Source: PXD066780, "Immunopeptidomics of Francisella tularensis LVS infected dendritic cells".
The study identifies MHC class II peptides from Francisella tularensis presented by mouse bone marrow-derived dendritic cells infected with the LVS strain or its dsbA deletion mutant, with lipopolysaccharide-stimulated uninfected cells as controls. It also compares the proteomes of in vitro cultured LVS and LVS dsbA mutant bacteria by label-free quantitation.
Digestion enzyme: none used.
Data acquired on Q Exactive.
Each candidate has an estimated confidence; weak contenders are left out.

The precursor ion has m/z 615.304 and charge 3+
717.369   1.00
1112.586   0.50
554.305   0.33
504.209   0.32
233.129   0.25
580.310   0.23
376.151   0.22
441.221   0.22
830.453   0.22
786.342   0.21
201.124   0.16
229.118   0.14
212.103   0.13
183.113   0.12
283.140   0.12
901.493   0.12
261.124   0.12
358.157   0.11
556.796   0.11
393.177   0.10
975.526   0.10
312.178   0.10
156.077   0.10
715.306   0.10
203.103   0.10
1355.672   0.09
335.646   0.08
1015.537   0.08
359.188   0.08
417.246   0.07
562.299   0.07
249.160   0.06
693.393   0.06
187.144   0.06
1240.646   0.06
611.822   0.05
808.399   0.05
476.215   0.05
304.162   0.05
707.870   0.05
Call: IDPYDQPNAIYIERH
Assignment confidence: 99%
PTMs: none | Calculated mass: 1842.8901 Da | Share of listed intensity explained: 76% | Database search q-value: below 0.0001 | Protein: Sortilin-related receptor (Sorl1, O88307) | Species: Mus musculus | Order not shown by the fragments: I1-D2, P3-Y4
Interpreted peaks: 156.077 y(1), 201.124 a(2), 212.103 PN internal, 229.118 b(2), 233.129 PY-CO internal, 261.124 PY internal, 283.140 PNA internal, 312.178 y(2), 359.188 y(5)++, 376.151 DPY internal, 441.221 y(3), 504.209 PYDQ internal, 554.305 y(4), 556.796 y(9)++, 562.299 YIER internal, 611.822 y(10)-H2O++, 715.306 PYDQPN internal, 717.369 y(5), 808.399 y(13)++, 830.453 y(6), 901.493 y(7), 1015.537 y(8), 1112.586 y(9), 1240.646 y(10), 1355.672 y(11)